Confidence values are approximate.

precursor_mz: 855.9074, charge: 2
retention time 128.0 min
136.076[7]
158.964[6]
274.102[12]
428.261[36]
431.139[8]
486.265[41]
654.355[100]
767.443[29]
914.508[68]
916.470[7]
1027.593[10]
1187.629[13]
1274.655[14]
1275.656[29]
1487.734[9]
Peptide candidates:
  SGEYSC(+57.02)IFLPEPVGR (confidence 0.99)
Mods: carbamidomethylation on C6; Elemental formula: C76H115N19O24S; Theoretical neutral mass: 1709.8083 Da; Precursor error: -4.7 ppm; Bonds covered: 8 of 14; From protein: Basigin (Bsg, P18572); Order not fixed by the main ion series: S1-E3, P10-E11, P12-R15
Peak identities: 136.076 imm. Y, 274.102 b3, 428.261 y4, 654.355 y6, 767.443 y7, 914.508 y8, 1027.593 y9, 1187.629 y10, 1274.655 y11

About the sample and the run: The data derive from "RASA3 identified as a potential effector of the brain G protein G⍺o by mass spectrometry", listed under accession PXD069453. Sample source (organism): Mus musculus. Sample conditions: material: whole brain lysate immunoprecipitate; treatment: control IgG IP; extract: gel plug in-gel tryptic digest. The peptides come from proteins digested with trypsin. Mass spectrometer: Q Exactive Plus.